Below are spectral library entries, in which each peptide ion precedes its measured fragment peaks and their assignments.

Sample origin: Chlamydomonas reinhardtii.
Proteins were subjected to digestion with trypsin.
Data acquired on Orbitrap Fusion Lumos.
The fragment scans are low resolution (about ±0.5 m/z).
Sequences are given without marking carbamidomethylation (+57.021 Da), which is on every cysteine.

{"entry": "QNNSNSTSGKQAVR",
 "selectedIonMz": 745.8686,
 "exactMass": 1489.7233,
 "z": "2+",
 "peakList": [[129.07, 1578], [175.18, 5008, "y1"], [198.22, 1618], [202.10, 1667], [225.06, 2298, "b2-H2O"], [226.01, 2641], [243.14, 1877, "b2"], [274.29, 1463, "y2"], [323.04, 1778], [340.16, 3284, "b3-NH3"], [345.22, 3548, "y3"], [427.24, 2320, "b4-NH3"], [473.25, 4076, "y4"], [524.26, 1563, "y10++"], [601.35, 2228, "y5"], [608.58, 2441], [609.33, 1537], [617.45, 1857], [619.38, 1535], [621.30, 1554], [624.03, 1546], [624.85, 3117, "y12++"], [626.24, 1611], [626.68, 2066], [627.55, 1883], [632.30, 2841], [633.47, 1969], [637.22, 1536], [639.20, 2417], [645.45, 3873, "b6"], [648.74, 1733], [650.77, 1659], [651.27, 2516], [658.40, 6855, "y6"], [658.99, 1681, "b13++"], [659.41, 1497], [660.34, 1684], [676.61, 1656], [677.33, 1907], [678.27, 2360], [693.27, 1552], [706.81, 1786], [711.74, 1450], [719.43, 1494], [719.90, 1894], [720.35, 1592], [728.33, 2666, "b7-H2O"], [728.83, 3481], [729.36, 2452], [736.89, 7847], [737.35, 10000, "precursor-H2O++"], [737.80, 4005], [844.76, 1928], [846.50, 8472, "y8"], [847.53, 2592, "y8 isotope"], [897.56, 1797], [933.56, 7221, "y9"], [934.62, 4918, "y9 isotope"], [1047.64, 5505, "y10"], [1048.57, 2895, "y10 isotope"], [1134.68, 6499, "y11"], [1135.60, 2797, "y11 isotope"], [1248.72, 3298, "y12"], [1249.74, 2537, "y12 isotope"]]}
Confidence: 99%

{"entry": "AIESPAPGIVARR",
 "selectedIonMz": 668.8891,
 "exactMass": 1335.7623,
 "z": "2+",
 "peakList": [[157.12, 10000, "a2"], [158.04, 808], [169.10, 1192], [175.14, 3886, "y1"], [185.13, 6114, "b2"], [199.28, 1209], [240.22, 1010], [251.14, 1252], [256.12, 812], [314.19, 2615, "b3"], [315.16, 1029], [376.33, 1534], [384.84, 5784, "y7++"], [385.40, 1544], [401.20, 2500, "b4"], [420.31, 1191, "y8++"], [460.23, 827], [468.84, 6367, "y9++"], [469.26, 3347], [497.80, 863], [501.43, 804, "y4"], [512.34, 9822, "y10++"], [512.84, 3553], [513.77, 1010], [524.42, 852], [537.36, 1024], [566.34, 785], [568.29, 972], [569.31, 1215, "b6"], [576.81, 1480, "y11++"], [577.40, 2946], [594.46, 917], [612.58, 1098], [652.03, 1289], [654.38, 945, "y6-NH3"], [660.43, 2071], [670.89, 1032], [726.52, 1081], [727.43, 923], [751.49, 6419, "y7-NH3"], [752.49, 1690, "y7-NH3 isotope"], [763.59, 1149], [768.55, 4038, "y7"], [769.59, 1248, "y7 isotope"], [780.59, 1541], [781.22, 852], [822.49, 1754, "y8-NH3"], [823.51, 894, "y8-NH3 isotope"], [839.65, 1091, "y8"], [894.56, 765], [919.61, 4929, "y9-NH3"], [920.63, 2732, "y9-NH3 isotope"], [936.62, 5097, "y9"], [937.75, 1386, "y9 isotope"], [978.54, 964, "a11"], [1006.68, 1638, "b11 or y10-NH3"], [1007.61, 1623], [1023.62, 2273, "y10"], [1134.86, 744], [1135.80, 1574], [1153.70, 1061], [1162.68, 1205, "b12"], [1163.81, 1667], [1180.81, 1455]]}
Confidence: 99%

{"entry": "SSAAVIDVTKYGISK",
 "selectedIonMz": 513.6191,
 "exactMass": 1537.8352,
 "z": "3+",
 "peakList": [[130.20, 1670], [136.14, 2402, "imm Y"], [143.10, 6475], [144.08, 1285], [147.12, 10000, "y1"], [157.10, 7808, "b2-H2O"], [171.04, 1870], [172.11, 1210], [175.11, 5781, "b2"], [183.05, 1224], [185.08, 5728], [187.21, 1616], [197.08, 1198], [198.14, 1176], [215.26, 1241], [228.12, 5439, "b3-H2O"], [229.05, 3071], [230.08, 5532], [234.16, 2167, "y2"], [242.12, 6250], [244.05, 1206], [246.05, 1530, "b3"], [284.06, 1322], [286.24, 1774], [317.16, 1935, "b4"], [328.04, 3325], [359.07, 1288], [359.69, 1322], [371.09, 1453], [386.14, 1219], [399.31, 2069], [404.20, 1924, "y4"], [451.25, 2247], [454.07, 1261], [468.97, 1538], [470.12, 1671], [476.30, 1407], [505.73, 1542, "y9++"], [509.28, 1218], [535.26, 1591], [545.01, 1165], [549.17, 1276], [550.31, 1412, "y5-NH3"], [562.27, 4111, "y10++"], [562.72, 1602], [567.15, 1854], [567.48, 1954], [568.19, 1256], [611.71, 1536, "y11++"], [652.80, 1172], [662.32, 2025], [675.28, 1917], [695.41, 3591, "y6"], [796.40, 6821, "y7"], [797.45, 2269, "y7 isotope"], [798.62, 1304], [846.20, 1175], [873.44, 1171], [895.50, 2428, "y8"], [896.58, 3479], [1010.60, 7769, "y9"], [1011.57, 2881, "y9 isotope"], [1123.56, 4944, "y10"], [1124.66, 2039, "y10 isotope"]]}
Confidence: 99%

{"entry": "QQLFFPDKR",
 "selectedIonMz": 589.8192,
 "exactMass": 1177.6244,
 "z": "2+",
 "peakList": [[120.13, 1608, "imm F"], [128.07, 534], [129.14, 1757], [130.16, 338], [146.14, 1211], [175.16, 2324, "y1"], [185.13, 474], [195.12, 345], [211.15, 713], [212.17, 444], [233.23, 389], [239.12, 2141, "b2-H2O"], [240.12, 2197, "b2-NH3"], [248.18, 759], [257.12, 831, "b2"], [258.12, 318], [267.13, 464], [286.21, 491, "y2-NH3"], [295.21, 380], [303.24, 10000, "y2"], [304.15, 1371], [307.16, 371], [325.26, 847], [331.81, 360, "y5++"], [341.23, 640], [342.22, 458], [352.21, 1119, "b3-H2O"], [353.22, 3457, "b3-NH3"], [354.17, 356, "b3-NH3 isotope"], [358.12, 383], [359.18, 514], [360.21, 780], [370.21, 654, "b3"], [376.30, 349], [377.13, 350], [418.29, 754, "y3"], [455.28, 422], [471.23, 390], [472.22, 618], [481.20, 316], [498.33, 905, "y4-NH3"], [499.31, 850], [500.28, 597], [515.33, 3955, "y4"], [516.25, 738, "y4 isotope"], [517.29, 669], [526.23, 340], [568.05, 333], [571.30, 516], [572.27, 427], [572.58, 378], [573.33, 388], [580.82, 1047, "precursor-H2O++"], [581.42, 1310], [646.36, 653, "b5-H2O"], [662.45, 3948, "y5"], [663.40, 942, "y5 isotope"], [809.46, 4158, "y6"], [810.50, 1484, "y6 isotope"], [858.48, 1055, "b7-H2O"], [859.44, 524], [905.60, 319, "y7-NH3"], [922.54, 3730, "y7"], [923.58, 1359, "y7 isotope"]]}
Confidence: 99%

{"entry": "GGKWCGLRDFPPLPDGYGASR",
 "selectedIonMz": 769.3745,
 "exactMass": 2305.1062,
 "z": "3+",
 "peakList": [[175.15, 3784, "y1"], [217.13, 1487], [328.13, 2070], [390.16, 1942, "y4"], [411.71, 1926, "y8++"], [412.22, 1245], [429.26, 1263, "b4"], [437.32, 1870], [441.20, 1283], [458.27, 2286, "b8++ or b12+++"], [460.17, 1273], [516.81, 1687, "y10++ or y14+++"], [530.18, 1550], [564.21, 2422], [564.86, 1843], [565.25, 1627], [567.26, 2314], [580.80, 1503], [589.92, 1494], [590.34, 2188], [610.33, 7070, "y6"], [611.30, 2047, "y6 isotope"], [612.81, 2261], [623.43, 1242], [637.88, 2432, "b11++"], [638.32, 2460], [672.38, 1306], [687.29, 1825], [692.43, 1521], [719.85, 1729], [725.34, 2446, "y7"], [727.35, 2260], [728.43, 1298], [735.43, 1217], [759.33, 1201, "b7"], [784.97, 1858], [785.38, 1260], [802.81, 2056], [805.42, 2252, "y8-NH3"], [822.46, 10000, "y8"], [823.40, 4756, "y8 isotope"], [841.51, 3113], [859.42, 3093, "y16++"], [877.48, 2632, "b16++"], [878.62, 1573], [879.46, 1694], [915.02, 2061], [915.58, 2808, "b8"], [935.51, 2460, "y9"], [939.59, 2090, "y17++"], [964.13, 1337], [971.97, 2510], [972.48, 4250], [1021.26, 2661], [1029.52, 6182], [1029.99, 2576], [1030.50, 6318, "b9"], [1032.66, 5024, "y18++"], [1033.54, 3650], [1072.23, 1552], [1149.62, 2050], [1177.59, 1583, "b10"], [1298.58, 1439], [1457.80, 1667]]}
Confidence: 99%